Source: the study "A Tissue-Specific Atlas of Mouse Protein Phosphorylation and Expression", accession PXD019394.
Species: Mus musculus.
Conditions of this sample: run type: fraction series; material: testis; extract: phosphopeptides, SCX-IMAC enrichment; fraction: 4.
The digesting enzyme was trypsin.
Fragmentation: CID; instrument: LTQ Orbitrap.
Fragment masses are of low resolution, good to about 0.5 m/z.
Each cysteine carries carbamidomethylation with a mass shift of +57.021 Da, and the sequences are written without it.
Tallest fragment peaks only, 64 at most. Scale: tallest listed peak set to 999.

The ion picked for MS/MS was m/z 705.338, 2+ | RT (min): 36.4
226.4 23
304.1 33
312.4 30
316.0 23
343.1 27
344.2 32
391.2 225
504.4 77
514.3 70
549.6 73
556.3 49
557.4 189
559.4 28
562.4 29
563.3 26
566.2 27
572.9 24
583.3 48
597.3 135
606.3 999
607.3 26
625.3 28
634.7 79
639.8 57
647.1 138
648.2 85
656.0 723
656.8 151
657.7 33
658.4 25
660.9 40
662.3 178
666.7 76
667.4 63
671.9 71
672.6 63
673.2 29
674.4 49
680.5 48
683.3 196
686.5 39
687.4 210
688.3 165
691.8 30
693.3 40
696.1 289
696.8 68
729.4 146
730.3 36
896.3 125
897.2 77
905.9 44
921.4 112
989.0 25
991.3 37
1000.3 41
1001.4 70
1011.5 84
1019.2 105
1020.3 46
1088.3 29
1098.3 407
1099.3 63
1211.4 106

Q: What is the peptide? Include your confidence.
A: VVLSDS(ph)PQLSER [99%]

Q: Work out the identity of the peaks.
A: 606.3 y10 2+, 1098.3 y9, 696.1 precursor-H2O 2+, 391.2 y3, 557.4 y10-H3PO4 2+, 729.4 y6, 597.3 y10-H2O 2+, 896.3 y7, 921.4 b9-H3PO4, 1211.4 y10, 1011.5 y8, 897.2 y7 isotope, 504.4 y4, 514.3 b5, 1001.4 b9-H2O, 1099.3 y9 isotope, 680.5 b7-H3PO4, 583.3 b6-H3PO4, 1000.3 y9-H3PO4, 730.3 y6 isotope, 304.1 y2, 312.4 b3

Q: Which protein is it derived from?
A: HAUS augmin-like complex, subunit 6 (Haus6, Q6NV99), residues 545 to 556; the same sequence is also encoded elsewhere (other genes: 1).

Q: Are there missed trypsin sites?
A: No, none.

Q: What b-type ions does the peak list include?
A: b3 and b5.